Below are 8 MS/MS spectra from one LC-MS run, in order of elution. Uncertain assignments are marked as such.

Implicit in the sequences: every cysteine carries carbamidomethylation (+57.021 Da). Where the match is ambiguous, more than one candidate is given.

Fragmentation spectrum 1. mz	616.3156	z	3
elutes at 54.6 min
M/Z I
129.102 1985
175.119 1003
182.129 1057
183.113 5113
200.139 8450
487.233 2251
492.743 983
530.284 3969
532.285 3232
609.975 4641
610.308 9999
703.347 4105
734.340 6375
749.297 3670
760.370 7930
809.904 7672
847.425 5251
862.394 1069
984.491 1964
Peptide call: QVVNGLNHHLSDTQQR with an M+1 precursor 99%
Modified residues: none | Molecular formula: C76H124N28O26 | Intensity explained: 76% | Observed mass: 1845.925 Da (M+1 peak) | Residues the ladder does not order: Q1-V2, G5-H8, S11-D12, T13-Q15
Fragment matches: y1 175.119, a2 200.139, y8(2+) 492.743, y4 532.285, prec-H2O(3+) 609.975, prec-NH3(3+) 610.308, y12(2+) 703.347, y6 734.340, y13(2+) 760.370, y14(2+) 809.904, y7 847.425, y8 984.491

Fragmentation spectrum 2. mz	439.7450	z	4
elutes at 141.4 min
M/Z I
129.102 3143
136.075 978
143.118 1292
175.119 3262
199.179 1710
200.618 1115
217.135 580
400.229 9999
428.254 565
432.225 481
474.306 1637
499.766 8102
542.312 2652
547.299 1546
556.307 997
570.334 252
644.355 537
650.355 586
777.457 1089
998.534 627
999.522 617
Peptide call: DRLKAEGIDIPFPQR with an M+1 precursor 90%
Modified residues: none | Molecular formula: C78H127N23O23 | Intensity explained: 63% | Observed mass: 1754.951 Da (M+1 peak) | Residues the ladder does not order: D1-D9, P13-Q14
Fragment matches: y1 175.119, y3(2+) 200.618, y3 400.229, b9(2+) 499.766, y4 547.299, b10(2+) 556.307, y5 644.355, b9 998.534

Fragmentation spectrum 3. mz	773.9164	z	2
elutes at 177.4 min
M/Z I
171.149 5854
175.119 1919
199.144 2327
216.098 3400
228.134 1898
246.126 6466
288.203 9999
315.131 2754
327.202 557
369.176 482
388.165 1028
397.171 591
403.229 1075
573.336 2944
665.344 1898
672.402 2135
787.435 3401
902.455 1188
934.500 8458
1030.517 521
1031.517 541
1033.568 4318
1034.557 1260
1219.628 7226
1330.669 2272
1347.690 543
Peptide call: VVQGEVFDVAVDIR with an M+1 precursor 98%
Modified residues: none | Molecular formula: C69H112N18O22 | Intensity explained: 79% | Observed mass: 1545.818 Da (M+1 peak) | Residues the ladder does not order: G4-E5, A10-V11
Fragment matches: a2 171.149, y1 175.119, b2 199.144, int. VQ 228.134, y2 288.203, int. QGE 315.131, b3 327.202, y3 403.229, y5 573.336, y12-H2O(2+) 665.344, y6 672.402, y7 787.435, y8 934.500, y9 1033.568, y11 1219.628, y12-NH3 1330.669, y12 1347.690

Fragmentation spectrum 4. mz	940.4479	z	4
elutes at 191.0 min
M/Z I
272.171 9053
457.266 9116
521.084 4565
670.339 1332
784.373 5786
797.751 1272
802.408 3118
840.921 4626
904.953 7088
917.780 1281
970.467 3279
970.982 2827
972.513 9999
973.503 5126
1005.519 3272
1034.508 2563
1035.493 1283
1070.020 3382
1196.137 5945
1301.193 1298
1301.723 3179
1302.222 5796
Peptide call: SAYPWQDTLSGPDSLAQMQLNNPDASGNIRPQER with an M+2 precursor 60% / other 40%
Observed mass: 3757.762 Da (M+2 peak)
Fragment matches: y12(2+) 670.339, y14(2+) 784.373, y15(2+) 840.921, y16(2+) 904.953, y17(2+) 970.467, y18(2+) 1034.508, y19(2+) 1070.020

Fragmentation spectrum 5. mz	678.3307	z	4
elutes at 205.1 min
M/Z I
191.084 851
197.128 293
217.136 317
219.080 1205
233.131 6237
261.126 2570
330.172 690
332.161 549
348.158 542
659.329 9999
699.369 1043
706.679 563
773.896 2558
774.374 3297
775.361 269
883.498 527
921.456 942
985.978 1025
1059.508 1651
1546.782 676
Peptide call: M(+15.99)LSMLFETGHPWLTFKDPCNLR with an M+1 precursor 90%
Modified residues: oxidation on M1 | Molecular formula: C122H185N31O33S3 | Intensity explained: 85% | Observed mass: 2709.294 Da (M+1 peak) | Residues the ladder does not order: M1-L2, M4-L5, T8-H10, P11-D17, P18-R22
Fragment matches: int. SM-CO 191.084, b2-CH4SO 197.128, int. SM 219.080, a2 233.131, b2 261.126, y5(2+) 330.172, int. LSM 332.161, b3 348.158, y5 659.329, y17(3+) 706.679, y12(2+) 773.896, y15(2+) 921.456, y16(2+) 985.978, y17(2+) 1059.508, y12 1546.782

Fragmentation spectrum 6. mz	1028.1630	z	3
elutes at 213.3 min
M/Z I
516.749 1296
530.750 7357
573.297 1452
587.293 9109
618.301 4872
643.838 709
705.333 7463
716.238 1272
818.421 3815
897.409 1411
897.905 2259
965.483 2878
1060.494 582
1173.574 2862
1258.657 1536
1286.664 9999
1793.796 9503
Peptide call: VSGHRDGFGFLIPDDGSEDLFLSPSQMR with an M+3 precursor 70% / VSGHRDGFGFLIPDDGSEDLFLSPAQM(+15.99)R with an M+3 precursor 20%
Observed mass: 3081.467 Da (M+3 peak)
Fragment matches (top candidate): b10(2+) 530.750, b11(2+) 587.293, y5 618.301, b12(2+) 643.838, y6 705.333, y7 818.421, y16(2+) 897.409, y16(2+)+i 897.905, y8 965.483, b10 1060.494, b11 1173.574, b12 1286.664, y16 1793.796

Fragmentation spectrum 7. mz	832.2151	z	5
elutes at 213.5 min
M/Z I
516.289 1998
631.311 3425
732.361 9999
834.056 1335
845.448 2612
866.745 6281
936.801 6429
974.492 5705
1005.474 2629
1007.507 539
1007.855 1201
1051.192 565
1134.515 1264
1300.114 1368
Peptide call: KGAGLDGDAVQYHAVSYEGFAPHQVPLIVECLTDNINR with an M+3 precursor 55% / other 45%
Observed mass: 4156.039 Da (M+3 peak)
Fragment matches: y4 516.289, y5 631.311, y6 732.361, y7 845.448, b25(3+) 866.745, b27(3+) 936.801, b28(3+) 974.492, y8 1005.474, b29(3+) 1007.507, y9 1134.515

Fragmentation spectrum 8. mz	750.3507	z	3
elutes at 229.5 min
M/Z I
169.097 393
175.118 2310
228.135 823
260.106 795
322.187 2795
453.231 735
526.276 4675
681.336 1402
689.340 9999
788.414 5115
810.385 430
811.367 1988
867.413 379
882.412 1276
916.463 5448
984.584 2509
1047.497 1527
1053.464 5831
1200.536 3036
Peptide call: AIHMVEEGADFMQVYGFFR with an M+2 precursor 99%
Modified residues: none | Molecular formula: C103H147N25O28S2 | Intensity explained: 88% | Observed mass: 2248.030 Da (M+2 peak) | Residues the ladder does not order: A1-H3, V5-E6, A9-D10, G16-F18
Fragment matches: y1 175.118, int. QV 228.135, int. MQ 260.106, b3 322.187, b4 453.231, y4 526.276, b6 681.336, y5 689.340, y6 788.414, b7 810.385, b8 867.413, y7 916.463, y8 1047.497, b10 1053.464, b11 1200.536

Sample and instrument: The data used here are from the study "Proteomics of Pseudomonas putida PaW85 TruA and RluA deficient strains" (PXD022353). Taxon: Pseudomonas putida KT2440. Conditions of this sample: strain: PaW85 (KT2440 isogenic); material: whole cells; genotype: rluA deletion; medium: M9 glucose + casamino acids; time: mid-log phase. enzyme=trypsin. Mass spectrometer: LTQ Orbitrap XL.